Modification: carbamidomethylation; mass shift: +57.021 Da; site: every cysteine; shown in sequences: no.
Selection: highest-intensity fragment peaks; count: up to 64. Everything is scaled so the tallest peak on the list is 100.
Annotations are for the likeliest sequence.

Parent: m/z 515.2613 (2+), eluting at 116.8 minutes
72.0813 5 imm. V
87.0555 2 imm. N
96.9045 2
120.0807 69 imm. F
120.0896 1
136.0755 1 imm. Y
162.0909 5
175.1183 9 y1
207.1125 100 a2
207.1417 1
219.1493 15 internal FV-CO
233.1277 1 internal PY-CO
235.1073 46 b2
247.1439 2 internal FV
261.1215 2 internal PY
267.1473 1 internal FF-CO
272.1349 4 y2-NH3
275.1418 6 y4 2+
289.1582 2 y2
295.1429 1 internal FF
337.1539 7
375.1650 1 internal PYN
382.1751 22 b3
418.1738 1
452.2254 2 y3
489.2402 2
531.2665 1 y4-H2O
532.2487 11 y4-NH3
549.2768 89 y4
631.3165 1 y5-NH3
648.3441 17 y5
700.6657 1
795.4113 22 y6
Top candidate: SFFVPYNR
Est. probability: 0.99
Theoretical neutral mass: 1028.5080 Da
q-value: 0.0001
Neutral mass: 1028.508 Da

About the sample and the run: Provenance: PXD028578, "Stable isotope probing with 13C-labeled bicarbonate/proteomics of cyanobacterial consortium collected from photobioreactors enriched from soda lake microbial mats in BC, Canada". Sample details: organism: cyanobacterial consortium (Candidatus Phormidium alkaliphilum with heterotrophic bacteria); material: cell pellet; treatment: 13C-bicarbonate (2% 13C); setting: stirred photobioreactor, 16:8 h light:dark. The peptides result from digestion with trypsin. The fragmentation method was HCD, and the measurements were made on Q Exactive.